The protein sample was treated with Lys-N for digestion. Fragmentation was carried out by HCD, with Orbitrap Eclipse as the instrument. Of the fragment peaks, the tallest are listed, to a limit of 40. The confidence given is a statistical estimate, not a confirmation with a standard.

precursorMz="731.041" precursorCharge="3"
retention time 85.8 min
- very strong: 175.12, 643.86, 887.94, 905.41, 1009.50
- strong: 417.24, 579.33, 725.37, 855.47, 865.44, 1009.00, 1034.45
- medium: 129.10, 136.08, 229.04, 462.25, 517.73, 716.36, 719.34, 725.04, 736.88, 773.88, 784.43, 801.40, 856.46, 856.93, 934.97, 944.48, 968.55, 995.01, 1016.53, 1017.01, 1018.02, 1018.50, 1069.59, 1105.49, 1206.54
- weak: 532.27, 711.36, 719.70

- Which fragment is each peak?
  175.12 = y1 +R, 417.24 = y3 +LE, 532.27 = y4 +D, 579.33 = y10++, 643.86 = y11++ +E, 736.88 = y13++ +AD, 801.40 = y14++ +E, 865.44 = y15++ +Q, 462.25 = b4, 719.34 = b6 +QE, 905.41 = b8 +AD, 1034.45 = b9 +E, 517.73 = b9++, 1105.49 = b10 +A, 1206.54 = b11 +T, 773.88 = b14++ +LAR, 887.94 = b16++ +LD, 944.48 = b17++ +L, 1009.00 = b18++ +E, 784.43 = y6-NH3, 855.47 = y7-NH3, 968.55 = y8-NH3, 1069.59 = y9-NH3, 856.93 = y15-NH3++, 934.97 = y16-NH3++, 725.04 = p-H2O+++, 725.37 = p-NH3+++, 136.08 = immonium Y, 1009.50 = b18++ isotope

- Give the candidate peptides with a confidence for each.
  AAYRQEADEATLARLDLER - confident